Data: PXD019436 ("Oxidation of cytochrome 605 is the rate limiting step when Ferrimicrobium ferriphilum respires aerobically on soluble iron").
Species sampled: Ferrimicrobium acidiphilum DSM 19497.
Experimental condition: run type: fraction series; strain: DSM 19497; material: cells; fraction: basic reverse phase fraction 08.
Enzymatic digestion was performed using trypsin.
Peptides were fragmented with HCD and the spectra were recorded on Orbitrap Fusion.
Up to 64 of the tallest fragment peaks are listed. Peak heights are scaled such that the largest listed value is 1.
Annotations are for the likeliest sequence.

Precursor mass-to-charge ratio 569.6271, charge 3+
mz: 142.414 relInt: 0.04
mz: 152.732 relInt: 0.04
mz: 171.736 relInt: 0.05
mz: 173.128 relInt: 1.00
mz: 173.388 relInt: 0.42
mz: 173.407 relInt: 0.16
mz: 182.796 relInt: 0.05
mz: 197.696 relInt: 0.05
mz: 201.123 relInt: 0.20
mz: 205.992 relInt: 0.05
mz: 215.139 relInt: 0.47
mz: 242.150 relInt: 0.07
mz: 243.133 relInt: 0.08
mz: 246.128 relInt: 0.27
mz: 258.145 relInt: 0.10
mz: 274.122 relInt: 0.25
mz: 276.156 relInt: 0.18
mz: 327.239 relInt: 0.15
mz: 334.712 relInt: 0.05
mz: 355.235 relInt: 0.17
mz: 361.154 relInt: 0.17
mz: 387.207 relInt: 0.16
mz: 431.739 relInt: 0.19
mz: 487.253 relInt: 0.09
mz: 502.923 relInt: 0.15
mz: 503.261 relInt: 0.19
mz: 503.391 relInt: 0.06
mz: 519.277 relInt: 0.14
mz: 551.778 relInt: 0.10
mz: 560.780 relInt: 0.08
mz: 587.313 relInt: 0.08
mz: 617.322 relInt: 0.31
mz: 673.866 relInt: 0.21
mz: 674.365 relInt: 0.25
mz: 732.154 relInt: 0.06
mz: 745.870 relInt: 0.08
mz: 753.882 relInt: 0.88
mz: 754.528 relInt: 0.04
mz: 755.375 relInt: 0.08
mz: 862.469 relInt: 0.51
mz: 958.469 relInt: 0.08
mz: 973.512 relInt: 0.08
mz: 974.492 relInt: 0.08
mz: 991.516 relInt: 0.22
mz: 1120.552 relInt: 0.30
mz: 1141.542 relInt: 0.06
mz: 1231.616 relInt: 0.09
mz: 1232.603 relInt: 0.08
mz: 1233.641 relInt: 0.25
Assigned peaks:
mz,ion
276.16,y2
519.28,y4
862.47,y7
431.74,y7++
991.52,y8
1120.55,y9
560.78,y9++
1233.64,y10
617.32,y10++
673.87,y11++
753.88,y12++
502.92,y12+++
201.12,b2
361.15,b3
258.15,y2-H2O
973.51,y8-H2O
974.49,y8-NH3
487.25,y8-H2O++
551.78,y9-H2O++
173.13,a2
215.14,internal-LE-CO
243.13,internal-LE
246.13,internal-IC[Carbamidomethyl]-CO
274.12,internal-IC[Carbamidomethyl]
387.21,internal-IC[Carbamidomethyl]L
503.26,y12+++ M+1
674.37,y11++ M+1
Peptide: SIC[Carbamidomethyl]LLEQ[Deamidated]PFVKDEK
How sure: near certain, 99%
Modified residues: carbamidomethylation on C3 and deamidation on Q7; Theoretical neutral mass: 1705.8597 Da; Matched intensity: 77%; Bond coverage: 8 of 13; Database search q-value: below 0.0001; Protein: Elongation factor Ts (tsf, A0A0D8FVW0); Residues: 230-243; Order not fixed by the main ion series: S1-I2, P8-V10, K11-D12, E13-K14